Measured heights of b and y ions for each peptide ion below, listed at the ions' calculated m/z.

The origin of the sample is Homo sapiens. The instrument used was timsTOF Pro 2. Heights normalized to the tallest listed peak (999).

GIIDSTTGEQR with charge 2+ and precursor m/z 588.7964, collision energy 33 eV
303.178 , 647 = y2+ / 432.220 , 612 = y3+ / 489.242 , 570 = y4+ / 587.304 , 373 = b6+ / 590.289 , 999 = y5+ / 691.337 , 844 = y6+ / 778.369 , 506 = y7+ / 893.396 , 823 = y8+ / 1006.480 , 345 = y9+

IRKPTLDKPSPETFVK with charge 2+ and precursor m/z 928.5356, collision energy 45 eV
393.250 , 988 = y3+ / 494.297 , 797 = y4+ / 709.472 , 932 = b6+ / 720.393 , 999 = y6+ / 824.499 , 595 = b7+ / 904.477 , 326 = y8+ / 952.594 , 618 = b8+ / 1032.572 , 696 = y9+

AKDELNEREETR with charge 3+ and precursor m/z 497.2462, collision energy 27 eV
276.167 , 120 = y2+ / 315.166 , 150 = b3+ / 345.680 , 237 = y5++ / 405.209 , 202 = y3+ / 444.209 , 100 = b4+ / 467.223 , 331 = y7++ / 523.765 , 234 = y8++ / 534.252 , 130 = y4+ / 588.286 , 461 = y9++ / 607.786 , 199 = b10++ /
645.800 , 999 = y10++ / 658.310 , 125 = b11++ / 709.847 , 137 = y11++ / 1046.522 , 145 = y8+

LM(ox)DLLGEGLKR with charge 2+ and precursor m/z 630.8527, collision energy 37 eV
376.154 , 589 = b3+ / 473.319 , 518 = y4+ / 489.238 , 722 = b4+ / 602.322 , 999 = b5+ / 659.383 , 437 = y6+ / 772.468 , 598 = y7+ / 885.552 , 758 = y8+ / 1000.579 , 687 = y9+